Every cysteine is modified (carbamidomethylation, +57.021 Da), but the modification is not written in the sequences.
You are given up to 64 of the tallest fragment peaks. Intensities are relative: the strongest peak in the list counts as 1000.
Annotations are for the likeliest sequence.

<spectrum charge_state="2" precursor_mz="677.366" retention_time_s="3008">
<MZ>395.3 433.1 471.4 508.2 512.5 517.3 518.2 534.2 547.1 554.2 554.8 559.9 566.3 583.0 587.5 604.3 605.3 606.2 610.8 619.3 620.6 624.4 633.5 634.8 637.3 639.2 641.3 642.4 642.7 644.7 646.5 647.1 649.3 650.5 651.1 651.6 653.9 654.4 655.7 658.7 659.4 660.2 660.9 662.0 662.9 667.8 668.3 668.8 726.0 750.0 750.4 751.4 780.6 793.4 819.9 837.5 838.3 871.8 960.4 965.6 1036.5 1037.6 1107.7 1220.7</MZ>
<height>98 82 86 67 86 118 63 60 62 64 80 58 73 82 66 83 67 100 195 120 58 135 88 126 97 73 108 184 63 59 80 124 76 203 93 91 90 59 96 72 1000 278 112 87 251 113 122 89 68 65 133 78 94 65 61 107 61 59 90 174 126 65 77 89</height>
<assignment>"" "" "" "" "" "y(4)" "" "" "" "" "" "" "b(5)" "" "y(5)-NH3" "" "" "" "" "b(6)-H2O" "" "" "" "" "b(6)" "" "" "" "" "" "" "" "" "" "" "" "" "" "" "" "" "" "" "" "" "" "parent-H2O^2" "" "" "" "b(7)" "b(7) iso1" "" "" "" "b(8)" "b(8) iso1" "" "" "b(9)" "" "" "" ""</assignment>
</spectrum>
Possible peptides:
* DSYSLALSKLEK (probable)
Mods: none | Formula: C60H100N14O21 | Bonds covered: 5 of 11 | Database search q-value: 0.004 | Protein: Potassium channel subfamily T member 1 (KCNT1, Q5JUK3) | Residues: 917-928 | Protein's organism: Homo sapiens | Residues whose order the peaks leave open: D1-L5, L10-K12

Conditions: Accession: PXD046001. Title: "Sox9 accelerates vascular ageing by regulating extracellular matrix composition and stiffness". Species sampled: Homo sapiens. Conditions of this sample: strain: primary aortic vascular smooth muscle cells; material: decellularized extracellular matrix; genotype: Sox9 overexpression; treatment: EGFP-CMV-Sox9 adenovirus; cell state: young (early passage). Digestion protease: trypsin. The measurements were made on Orbitrap Fusion Lumos. Fragment tolerance: 0.5 m/z.